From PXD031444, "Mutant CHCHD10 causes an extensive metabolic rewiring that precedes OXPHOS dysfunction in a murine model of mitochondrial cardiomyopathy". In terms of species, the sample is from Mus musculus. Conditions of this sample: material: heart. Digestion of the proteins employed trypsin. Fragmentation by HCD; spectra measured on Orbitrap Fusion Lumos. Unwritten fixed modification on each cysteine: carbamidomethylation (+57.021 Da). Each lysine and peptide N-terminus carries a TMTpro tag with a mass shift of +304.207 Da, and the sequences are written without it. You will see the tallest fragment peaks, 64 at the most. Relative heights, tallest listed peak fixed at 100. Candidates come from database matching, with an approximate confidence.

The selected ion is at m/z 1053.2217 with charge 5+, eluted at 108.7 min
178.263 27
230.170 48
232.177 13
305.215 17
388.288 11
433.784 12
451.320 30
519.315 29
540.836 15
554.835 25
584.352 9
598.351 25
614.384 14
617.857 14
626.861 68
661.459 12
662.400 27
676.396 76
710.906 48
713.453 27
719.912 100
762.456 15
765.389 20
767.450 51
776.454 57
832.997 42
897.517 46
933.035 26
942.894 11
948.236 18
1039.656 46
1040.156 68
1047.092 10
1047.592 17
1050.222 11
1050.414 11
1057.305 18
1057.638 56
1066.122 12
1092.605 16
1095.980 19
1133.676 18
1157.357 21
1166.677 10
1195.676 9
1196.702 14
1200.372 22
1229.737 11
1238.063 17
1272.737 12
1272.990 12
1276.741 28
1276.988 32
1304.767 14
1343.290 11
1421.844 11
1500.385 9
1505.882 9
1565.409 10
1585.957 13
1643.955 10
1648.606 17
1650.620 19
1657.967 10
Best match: KEGNASGVSLLEALDTILPPTRPTDKPLRLPLQDVYK
Confidence: firm, 99%
Chemical formula: C213[13C]28H402N52[15N]8O68
Calculated mass: 5261.0545 Da
Mass error: +3.3 ppm
Intensity explained: 62%
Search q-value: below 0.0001
From protein: Elongation factor 1-alpha 2 (Eef1a2, P62631)
Protein positions: 219-255
Measured neutral mass: 5261.072 Da
Stretches of unproven order: K1-E2, G3-N4, L14-D15, T16-L18, P19-D25, K26-L30, P31-D34
Fragment ions:
178.263 27 ?
230.170 48 ?
232.177 13 ?
305.215 17 whole tag
388.288 11 ?
433.784 12 b(2)++
451.320 30 y(1)
519.315 29 b(4)++
540.836 15 ?
554.835 25 b(5)++
584.352 9 ?
598.351 25 b(6)++
614.384 14 y(2)
617.857 14 b(7)-H2O++
626.861 68 b(7)++
661.459 12 ?
662.400 27 ?
676.396 76 b(8)++
710.906 48 b(9)-H2O++
713.453 27 y(3)
719.912 100 b(9)++
762.456 15 ?
765.389 20 ?
767.450 51 b(10)-H2O++
776.454 57 b(10)++
832.997 42 b(11)++
897.517 46 b(12)++
933.035 26 b(13)++
942.894 11 ?
948.236 18 y(19)+++
1039.656 46 y(12)++
1040.156 68 y(12)++ isotope
1047.092 10 b(15)++
1047.592 17 b(15)++ isotope
1050.222 11 ?
1050.414 11 ?
1057.305 18 y(22)+++
1057.638 56 y(22)+++ isotope
1066.122 12 ?
1092.605 16 ?
1095.980 19 ?
1133.676 18 ?
1157.357 21 ?
1166.677 10 y(7)
1195.676 9 ?
1196.702 14 ?
1200.372 22 ?
1229.737 11 ?
1238.063 17 ?
1272.737 12 ?
1272.990 12 ?
1276.741 28 ?
1276.988 32 ?
1304.767 14 ?
1343.290 11 ?
1421.844 11 y(19)++
1500.385 9 ?
1505.882 9 ?
1565.409 10 ?
1585.957 13 ?
1643.955 10 ?
1648.606 17 ?
1650.620 19 ?
1657.967 10 ?